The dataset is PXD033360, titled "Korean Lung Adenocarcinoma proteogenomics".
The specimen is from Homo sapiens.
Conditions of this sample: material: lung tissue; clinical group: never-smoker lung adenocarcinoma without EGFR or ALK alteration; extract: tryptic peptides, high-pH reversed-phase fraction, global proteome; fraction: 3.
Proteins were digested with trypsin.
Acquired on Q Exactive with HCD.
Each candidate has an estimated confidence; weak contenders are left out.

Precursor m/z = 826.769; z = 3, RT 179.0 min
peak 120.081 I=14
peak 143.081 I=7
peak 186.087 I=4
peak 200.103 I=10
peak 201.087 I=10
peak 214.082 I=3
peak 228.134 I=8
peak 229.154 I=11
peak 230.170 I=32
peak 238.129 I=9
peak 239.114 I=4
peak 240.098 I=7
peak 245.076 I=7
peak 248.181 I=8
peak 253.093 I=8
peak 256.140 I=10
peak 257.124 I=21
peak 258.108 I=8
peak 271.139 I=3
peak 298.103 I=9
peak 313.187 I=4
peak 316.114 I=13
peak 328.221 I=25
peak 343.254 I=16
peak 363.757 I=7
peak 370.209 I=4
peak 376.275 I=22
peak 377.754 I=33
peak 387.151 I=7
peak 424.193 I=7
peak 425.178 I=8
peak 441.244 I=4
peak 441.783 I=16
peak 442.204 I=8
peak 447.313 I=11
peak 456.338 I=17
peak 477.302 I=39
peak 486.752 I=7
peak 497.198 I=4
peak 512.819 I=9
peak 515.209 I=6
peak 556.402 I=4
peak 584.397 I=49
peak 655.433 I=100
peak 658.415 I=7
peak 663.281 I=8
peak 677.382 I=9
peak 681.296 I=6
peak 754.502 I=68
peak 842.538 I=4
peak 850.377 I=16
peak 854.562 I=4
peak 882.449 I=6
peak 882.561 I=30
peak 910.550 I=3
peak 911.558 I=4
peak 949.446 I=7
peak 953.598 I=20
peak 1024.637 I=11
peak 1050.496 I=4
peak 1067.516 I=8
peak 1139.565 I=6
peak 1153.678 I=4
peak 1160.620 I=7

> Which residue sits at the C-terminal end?
That is threonine (T).

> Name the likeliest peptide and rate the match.
(tmt)-ILQAVQAAEDAAGQALQQADHT [high, 90%]

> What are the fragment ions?
143.081,internal AA
186.087,internal GQ
200.103,internal QA
201.087,internal AE
228.134,internal VQ
230.170,tag ion
239.114,y2-H2O
245.076,internal ED
253.093,internal DH
257.124,y2
258.108,internal DAA
271.139,internal QAA
298.103,internal AED-H2O
313.187,internal LQA
316.114,internal AED
343.254,b1
370.209,internal LQQ
387.151,internal AAED
425.178,y4-H2O
441.244,internal QALQ
456.338,b2
556.402,a3
584.397,b3
655.433,b4
681.296,y6-H2O
754.502,b5
854.562,a6
882.561,b6
953.598,b7
1024.637,b8
1050.496,y10-H2O
1153.678,b9

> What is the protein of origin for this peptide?
Laminin subunit alpha-5 (LAMA5, O15230), residues 2528 to 2549.

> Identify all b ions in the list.
b1, b2, b3, b4, b5, b6, b7, b8 and b9.

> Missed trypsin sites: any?
The peptide contains none.